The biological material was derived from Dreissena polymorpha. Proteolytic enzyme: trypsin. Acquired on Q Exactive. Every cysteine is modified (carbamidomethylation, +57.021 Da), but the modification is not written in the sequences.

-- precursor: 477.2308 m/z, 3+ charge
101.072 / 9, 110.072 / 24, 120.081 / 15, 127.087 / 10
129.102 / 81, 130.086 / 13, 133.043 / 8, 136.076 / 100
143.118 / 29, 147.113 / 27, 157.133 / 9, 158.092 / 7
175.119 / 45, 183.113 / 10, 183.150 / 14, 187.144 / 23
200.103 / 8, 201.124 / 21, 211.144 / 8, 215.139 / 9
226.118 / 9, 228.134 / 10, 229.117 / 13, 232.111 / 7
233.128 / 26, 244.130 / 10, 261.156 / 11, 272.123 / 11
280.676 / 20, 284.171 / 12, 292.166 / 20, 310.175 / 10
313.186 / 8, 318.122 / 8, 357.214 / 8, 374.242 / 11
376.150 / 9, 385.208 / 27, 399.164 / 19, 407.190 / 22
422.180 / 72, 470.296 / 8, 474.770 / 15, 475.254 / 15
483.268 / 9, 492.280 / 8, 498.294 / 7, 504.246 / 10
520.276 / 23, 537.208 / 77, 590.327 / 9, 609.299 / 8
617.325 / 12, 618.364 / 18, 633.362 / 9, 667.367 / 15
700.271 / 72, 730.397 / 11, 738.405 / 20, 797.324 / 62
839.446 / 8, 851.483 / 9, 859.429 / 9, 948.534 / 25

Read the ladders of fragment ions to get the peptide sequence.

Precursor neutral mass is 1428.671 Da (m/z 477.2308, charge state 3+).

y ions in order from the C-terminus, measured from water plus a proton (19.018):
y1 175.119: +156.101 = R
y3 422.180: +247.061 = possibly C(+57.02) + S (order not shown)
y4 537.208: +115.028 = D
y5 700.271: +163.063 = Y
y6 797.324: +97.053 = P
Subtract the last y ion from the whole peptide (MH+): 632.35 = an open gap

With a proton (1.007) as the starting point, the b ladder from the N-terminus reads:
b2 292.166: +291.159 = possibly K + Y (order not shown)
b3 407.190: +115.024 = D
b4 520.276: +113.086 = L/I
b5 633.362: +113.086 = L/I

Sequence with mass gaps: [gap 291.159]DLLPYD[gap 247.061]R. Read L as L or I.

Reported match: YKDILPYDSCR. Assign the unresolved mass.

Gap 291.159 -> YK (291.158)
Gap 247.061 -> SC(+57.02) (247.063)
Its calculated mass is 1428.671 Da, and the precursor gives 1428.671.

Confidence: 98%
Identified fragments: 133.043 Imm-C(cam), 136.076 Imm-Y, 158.092 y1-NH3, 175.119 y1, 183.150 internal LP-CO, 201.124 internal DI-CO, 211.144 internal LP, 229.117 internal DI, 244.130 internal KD, 292.166 b2, 318.122 y2-NH3, 357.214 internal KDI, 376.150 internal PYD, 399.164 y6^2, 407.190 b3, 422.180 y3, 470.296 internal KDIL, 492.280 a4, 520.276 b4, 537.208 y4, 633.362 b5, 700.271 y5, 797.324 y6